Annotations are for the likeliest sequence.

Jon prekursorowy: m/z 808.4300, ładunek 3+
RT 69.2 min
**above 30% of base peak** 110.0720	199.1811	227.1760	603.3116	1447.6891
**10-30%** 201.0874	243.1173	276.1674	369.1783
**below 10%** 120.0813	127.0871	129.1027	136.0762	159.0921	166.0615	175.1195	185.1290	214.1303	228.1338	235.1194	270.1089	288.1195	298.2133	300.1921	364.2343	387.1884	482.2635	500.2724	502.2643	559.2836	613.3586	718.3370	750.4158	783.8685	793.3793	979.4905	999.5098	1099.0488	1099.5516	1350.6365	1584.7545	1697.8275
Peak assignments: y_1 +R 175.1195, y_2 +T 276.1674, y_4 +PE 502.2643, y_5 +T 603.3116, y_6 +D 718.3370, y_11 1350.6365, y_12 +P 1447.6891, y_13 +H 1584.7545, y_14 +I 1697.8275, y_19²⁺ 1099.0488, b_2 +LI 227.1760, b_3 +A 298.2133, b_6 +ESV 613.3586, y_13-H2O²⁺ 783.8685, a_2 199.1811, int(IA) 185.1290, int(AE) 201.0874, int(HP) 235.1194, int(AES-H2O) 270.1089, int(AES) 288.1195, int(SVI) 300.1921, int(IIH) 364.2343, int(AESV) 387.1884, imm. H 110.0720, imm. F 120.0813, imm. W 159.0921, y_19²⁺ M+1 1099.5516
Proposed peptide: LIAESVIIHPGWEFLDTPETR (prob. 99%)
Calculated monoisotopic mass: 2422.2533 Da; Explained intensity: 80%; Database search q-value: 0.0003; Protein: Complement C1s subcomponent (C1S, A0A9L0SXE9); Location: 524-544; Organism: Equus caballus

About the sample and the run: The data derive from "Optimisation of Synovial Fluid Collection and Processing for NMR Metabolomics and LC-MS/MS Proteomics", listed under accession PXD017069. Sampled organism(s): Equus caballus. Sample details: material: synovial fluid; digestion: Lys-C then trypsin. Proteolytic enzyme: trypsin. The measurements were made on Q Exactive.